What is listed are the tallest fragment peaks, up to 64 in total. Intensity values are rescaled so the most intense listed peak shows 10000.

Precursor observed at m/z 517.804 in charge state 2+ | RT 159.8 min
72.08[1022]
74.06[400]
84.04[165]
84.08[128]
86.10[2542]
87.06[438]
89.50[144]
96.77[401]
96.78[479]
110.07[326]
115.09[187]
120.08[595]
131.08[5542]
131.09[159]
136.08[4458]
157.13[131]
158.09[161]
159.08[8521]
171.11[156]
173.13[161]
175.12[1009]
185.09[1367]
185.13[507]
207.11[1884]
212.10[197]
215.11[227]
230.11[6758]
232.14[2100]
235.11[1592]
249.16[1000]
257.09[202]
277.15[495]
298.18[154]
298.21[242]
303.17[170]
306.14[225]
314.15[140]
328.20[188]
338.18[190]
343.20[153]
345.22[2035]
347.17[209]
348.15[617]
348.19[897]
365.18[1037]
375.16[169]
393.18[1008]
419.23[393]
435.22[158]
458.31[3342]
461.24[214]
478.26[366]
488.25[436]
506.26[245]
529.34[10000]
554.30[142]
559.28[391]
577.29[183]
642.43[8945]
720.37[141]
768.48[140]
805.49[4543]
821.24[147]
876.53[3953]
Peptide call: SFLASALLGR
Probability correct: 99%
Calculated mass: 1033.5920 Da
Intensity explained: 42%
Bonds covered: 8 of 9
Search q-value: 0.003
Stretches of unproven order: S1-F2
Annotated peaks:
72.08[1022] (?)
74.06[400] (?)
84.04[165] (?)
84.08[128] (?)
86.10[2542] (Imm-L/I)
87.06[438] (?)
89.50[144] (?)
96.77[401] (?)
96.78[479] (?)
110.07[326] (?)
115.09[187] (?)
120.08[595] (Imm-F)
131.08[5542] (?)
131.09[159] (?)
136.08[4458] (?)
157.13[131] (?)
158.09[161] (y1-NH3)
159.08[8521] (?)
171.11[156] (?)
173.13[161] (?)
175.12[1009] (y1)
185.09[1367] (?)
185.13[507] (?)
207.11[1884] (a2)
212.10[197] (internal ASA-H2O)
215.11[227] (y2-NH3)
230.11[6758] (internal ASA)
232.14[2100] (y2)
235.11[1592] (b2)
249.16[1000] (?)
257.09[202] (?)
277.15[495] (?)
298.18[154] (?)
298.21[242] (internal ALL)
303.17[170] (?)
306.14[225] (?)
314.15[140] (?)
328.20[188] (y3-NH3)
338.18[190] (?)
343.20[153] (internal LASA)
345.22[2035] (y3)
347.17[209] (?)
348.15[617] (?)
348.19[897] (b3)
365.18[1037] (?)
375.16[169] (?)
393.18[1008] (?)
419.23[393] (b4)
435.22[158] (?)
458.31[3342] (y4)
461.24[214] (?)
478.26[366] (a5)
488.25[436] (b5-H2O)
506.26[245] (b5)
529.34[10000] (y5)
554.30[142] (?)
559.28[391] (b6-H2O)
577.29[183] (b6)
642.43[8945] (?)
720.37[141] (?)
768.48[140] (?)
805.49[4543] (?)
821.24[147] (?)
876.53[3953] (?)

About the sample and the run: The proteins underwent trypsin digestion. Instrument and fragmentation method: Q Exactive, HCD.